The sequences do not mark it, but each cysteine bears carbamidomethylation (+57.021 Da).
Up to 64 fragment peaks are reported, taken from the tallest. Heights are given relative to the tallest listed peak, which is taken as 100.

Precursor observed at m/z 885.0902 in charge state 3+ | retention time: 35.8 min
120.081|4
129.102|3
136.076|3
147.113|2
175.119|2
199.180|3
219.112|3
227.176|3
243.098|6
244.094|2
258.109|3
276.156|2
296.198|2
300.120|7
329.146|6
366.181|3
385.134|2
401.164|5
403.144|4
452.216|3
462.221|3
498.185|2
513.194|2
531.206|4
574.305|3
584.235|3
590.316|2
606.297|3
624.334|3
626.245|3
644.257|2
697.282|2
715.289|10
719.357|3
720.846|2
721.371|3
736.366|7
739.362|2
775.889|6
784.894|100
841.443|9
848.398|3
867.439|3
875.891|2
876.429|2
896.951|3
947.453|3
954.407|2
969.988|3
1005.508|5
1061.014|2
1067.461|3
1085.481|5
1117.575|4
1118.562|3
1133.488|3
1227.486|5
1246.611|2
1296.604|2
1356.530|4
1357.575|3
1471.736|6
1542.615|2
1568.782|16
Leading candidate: (ac)-AEGTDQAEQLPPQEGLVEEKGEEK (confidence 99%)
Mods: acetylation on the N-terminus
Precursor error: +3.2 ppm
Matched intensity: 76%
Stretches of unproven order: A1-E2, D5-Q6, E8-Q9, P12-Q13, G15-V17, G21-E22
Fragment matches:
120.081|4 = unassigned
129.102|3 = y1-H2O
136.076|3 = unassigned
147.113|2 = y1
175.119|2 = unassigned
199.180|3 = unassigned
219.112|3 = unassigned
227.176|3 = unassigned
243.098|6 = b2
244.094|2 = int DQ
258.109|3 = int EQ
276.156|2 = y2
296.198|2 = unassigned
300.120|7 = b3
329.146|6 = int QAE
366.181|3 = unassigned
385.134|2 = unassigned
401.164|5 = b4
403.144|4 = int EGTD
452.216|3 = int PPQE
462.221|3 = y4
498.185|2 = b5-H2O
513.194|2 = unassigned
531.206|4 = unassigned
574.305|3 = unassigned
584.235|3 = unassigned
590.316|2 = y5
606.297|3 = unassigned
624.334|3 = int PQEGLV
626.245|3 = b6-H2O
644.257|2 = b6
697.282|2 = b7-H2O
715.289|10 = b7
719.357|3 = y6
720.846|2 = unassigned
721.371|3 = unassigned
736.366|7 = y13++
739.362|2 = unassigned
775.889|6 = y14-H2O++
784.894|100 = y14++
841.443|9 = y15++
848.398|3 = y7
867.439|3 = unassigned
875.891|2 = unassigned
876.429|2 = unassigned
896.951|3 = y16-NH3++
947.453|3 = unassigned
954.407|2 = unassigned
969.988|3 = y17++
1005.508|5 = y18++
1061.014|2 = y19-NH3++
1067.461|3 = b10-H2O
1085.481|5 = b10
1117.575|4 = y10
1118.562|3 = unassigned
1133.488|3 = unassigned
1227.486|5 = unassigned
1246.611|2 = y11
1296.604|2 = unassigned
1356.530|4 = unassigned
1357.575|3 = unassigned
1471.736|6 = y13
1542.615|2 = unassigned
1568.782|16 = y14

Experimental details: The digest was prepared with trypsin. Tandem mass spectra were obtained by HCD.